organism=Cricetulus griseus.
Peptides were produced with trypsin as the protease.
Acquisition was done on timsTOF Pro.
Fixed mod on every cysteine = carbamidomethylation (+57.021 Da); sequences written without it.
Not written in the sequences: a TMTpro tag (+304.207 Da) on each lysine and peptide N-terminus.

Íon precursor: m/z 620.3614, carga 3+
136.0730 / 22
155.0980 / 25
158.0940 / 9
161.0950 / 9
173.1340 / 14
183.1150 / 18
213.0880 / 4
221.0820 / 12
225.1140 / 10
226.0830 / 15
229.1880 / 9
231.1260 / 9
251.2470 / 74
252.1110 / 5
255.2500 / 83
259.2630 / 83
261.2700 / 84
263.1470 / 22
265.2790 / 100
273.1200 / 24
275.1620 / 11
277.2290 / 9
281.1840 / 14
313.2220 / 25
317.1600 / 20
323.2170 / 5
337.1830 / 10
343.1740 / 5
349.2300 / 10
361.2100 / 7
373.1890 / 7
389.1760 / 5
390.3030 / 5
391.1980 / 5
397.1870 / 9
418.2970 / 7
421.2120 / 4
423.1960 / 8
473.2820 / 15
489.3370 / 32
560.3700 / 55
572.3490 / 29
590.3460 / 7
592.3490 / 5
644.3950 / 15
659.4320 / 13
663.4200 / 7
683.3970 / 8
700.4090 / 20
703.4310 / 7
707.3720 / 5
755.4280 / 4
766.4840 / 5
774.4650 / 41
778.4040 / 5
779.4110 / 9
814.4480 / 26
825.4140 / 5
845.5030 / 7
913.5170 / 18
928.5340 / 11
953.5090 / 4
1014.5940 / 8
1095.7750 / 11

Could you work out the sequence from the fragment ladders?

Precursor at m/z 620.3614 and 3+, hence neutral mass 1858.062 Da.

y ions in order from the C-terminus, measured from water plus a proton (19.018):
y ion 473.2820: +454.2642 = an unresolved gap
y ion 572.3490: +99.0670 = V
y ion 700.4090: +128.0600 = Q
y ion 814.4480: +114.0390 = N
y ion 913.5170: +99.0690 = V
Final y -> MH+: 945.55 = an unresolved gap

b ions read from the N-terminal end; the starting point is a proton (1.007):
b1 418.2970: +417.2897 = L/I with the terminal +304.21
b2 489.3370: +71.0400 = A
b3 560.3700: +71.0330 = A
b4 659.4320: +99.0620 = V
b5 774.4650: +115.0330 = D
b6 845.5030: +71.0380 = A

Across the two ladders, b 845.5030 to the complement of y 913.5170: 101.06 = T

The steps fix LAAVDATVNQV(454.2642 Da), where a mass stands for residues that they leave open. L stands for leucine or isoleucine, which have the same mass.

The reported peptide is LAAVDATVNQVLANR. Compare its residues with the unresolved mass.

454.2642: LANR, 454.265 by calculation
Total: 1858.060 Da calculated, 1858.062 Da from the precursor.

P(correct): 0.99
Identified fragments:
m/z 473.2820: y4
m/z 572.3490: y5
m/z 700.4090: y6
m/z 814.4480: y7
m/z 913.5170: y8
m/z 418.2970: b1
m/z 489.3370: b2
m/z 560.3700: b3
m/z 659.4320: b4
m/z 774.4650: b5
m/z 845.5030: b6
m/z 158.0940: y1-NH3
m/z 343.1740: y3-NH3
m/z 928.5340: b7-H2O
m/z 390.3030: a1